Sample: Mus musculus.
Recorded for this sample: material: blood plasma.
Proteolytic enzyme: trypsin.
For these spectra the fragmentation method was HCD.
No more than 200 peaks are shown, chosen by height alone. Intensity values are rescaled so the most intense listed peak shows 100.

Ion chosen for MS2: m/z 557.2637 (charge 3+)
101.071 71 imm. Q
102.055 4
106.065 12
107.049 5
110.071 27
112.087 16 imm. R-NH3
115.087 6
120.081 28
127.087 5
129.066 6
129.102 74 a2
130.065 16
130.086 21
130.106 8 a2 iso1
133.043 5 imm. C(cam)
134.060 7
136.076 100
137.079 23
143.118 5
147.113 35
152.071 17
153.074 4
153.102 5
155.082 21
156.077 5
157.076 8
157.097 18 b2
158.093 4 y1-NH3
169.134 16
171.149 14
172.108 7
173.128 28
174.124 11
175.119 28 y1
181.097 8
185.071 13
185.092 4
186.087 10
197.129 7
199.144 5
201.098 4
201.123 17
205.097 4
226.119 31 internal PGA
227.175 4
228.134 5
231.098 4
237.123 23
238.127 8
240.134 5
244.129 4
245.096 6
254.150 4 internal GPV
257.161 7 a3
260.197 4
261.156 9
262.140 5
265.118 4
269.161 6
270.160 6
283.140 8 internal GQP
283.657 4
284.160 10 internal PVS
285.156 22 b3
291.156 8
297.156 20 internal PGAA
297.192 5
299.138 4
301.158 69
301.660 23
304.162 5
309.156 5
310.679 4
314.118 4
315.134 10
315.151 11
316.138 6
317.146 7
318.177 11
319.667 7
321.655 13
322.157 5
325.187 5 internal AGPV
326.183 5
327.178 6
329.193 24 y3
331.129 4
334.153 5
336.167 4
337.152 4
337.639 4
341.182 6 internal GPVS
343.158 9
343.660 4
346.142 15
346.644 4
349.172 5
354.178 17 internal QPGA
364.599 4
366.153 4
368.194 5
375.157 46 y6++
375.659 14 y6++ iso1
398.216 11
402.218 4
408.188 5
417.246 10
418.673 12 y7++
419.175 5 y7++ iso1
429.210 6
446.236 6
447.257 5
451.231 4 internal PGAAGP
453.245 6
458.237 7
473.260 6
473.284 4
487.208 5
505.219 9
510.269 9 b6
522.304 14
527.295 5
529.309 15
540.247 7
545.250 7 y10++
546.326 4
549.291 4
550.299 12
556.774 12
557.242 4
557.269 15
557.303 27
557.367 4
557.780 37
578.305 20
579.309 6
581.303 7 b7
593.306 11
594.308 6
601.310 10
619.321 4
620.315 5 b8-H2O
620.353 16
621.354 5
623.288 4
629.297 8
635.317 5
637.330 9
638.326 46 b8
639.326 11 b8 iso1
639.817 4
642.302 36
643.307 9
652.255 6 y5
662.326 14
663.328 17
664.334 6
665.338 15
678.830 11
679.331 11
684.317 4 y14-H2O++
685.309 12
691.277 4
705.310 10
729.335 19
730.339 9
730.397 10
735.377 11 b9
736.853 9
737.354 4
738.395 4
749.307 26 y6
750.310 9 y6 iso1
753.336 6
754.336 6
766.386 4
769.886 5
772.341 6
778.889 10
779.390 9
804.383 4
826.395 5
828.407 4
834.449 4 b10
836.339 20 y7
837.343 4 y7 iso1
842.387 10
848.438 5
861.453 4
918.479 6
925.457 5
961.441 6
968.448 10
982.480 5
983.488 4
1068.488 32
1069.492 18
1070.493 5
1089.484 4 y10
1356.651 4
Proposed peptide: VGQPGAAGPVSPM[Dioxidation]C[Carbamidomethyl]PGR
Confidence: 0.90
PTMs: dioxidation on M13 and carbamidomethylation on C14 | Monoisotopic mass: 1668.7712 Da | Intensity explained: 28% | Cleavages seen: 11 of 16 | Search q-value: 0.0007